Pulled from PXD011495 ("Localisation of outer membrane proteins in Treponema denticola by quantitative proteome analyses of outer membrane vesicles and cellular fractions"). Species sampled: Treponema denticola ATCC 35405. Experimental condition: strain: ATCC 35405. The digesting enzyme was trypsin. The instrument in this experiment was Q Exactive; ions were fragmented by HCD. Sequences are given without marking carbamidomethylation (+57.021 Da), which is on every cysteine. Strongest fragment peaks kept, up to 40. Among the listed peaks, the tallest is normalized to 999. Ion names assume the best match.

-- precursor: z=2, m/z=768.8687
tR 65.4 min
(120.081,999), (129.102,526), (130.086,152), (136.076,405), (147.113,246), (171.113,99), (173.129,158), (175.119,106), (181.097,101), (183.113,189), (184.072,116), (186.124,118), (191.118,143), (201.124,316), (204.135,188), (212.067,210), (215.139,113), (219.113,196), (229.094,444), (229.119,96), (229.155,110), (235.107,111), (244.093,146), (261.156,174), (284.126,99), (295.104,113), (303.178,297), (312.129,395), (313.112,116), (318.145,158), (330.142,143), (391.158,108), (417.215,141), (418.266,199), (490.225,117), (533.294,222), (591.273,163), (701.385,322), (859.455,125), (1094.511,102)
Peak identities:
  120.081 Imm-F
  129.102 y1-H2O
  130.086 y1-NH3
  147.113 y1
  212.067 b2-NH3
  229.094 b2
  261.156 y2
  312.129 b3-H2O
  313.112 b3-NH3
  330.142 b3
  490.225 y4
  591.273 y5
  1094.511 y9
Rank 1: NNTIFDQLTNDNK - 0.99
Modifications: none
Mass error: +0.8 ppm
Bond coverage: 7 of 12
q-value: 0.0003
Protein match: Lipoprotein (TDE_0186, Q73RA5)
Residues: 96-108
Species: Treponema denticola
Observed mass: 1535.723 Da
Order taken from the database: F5-L8, N10-D11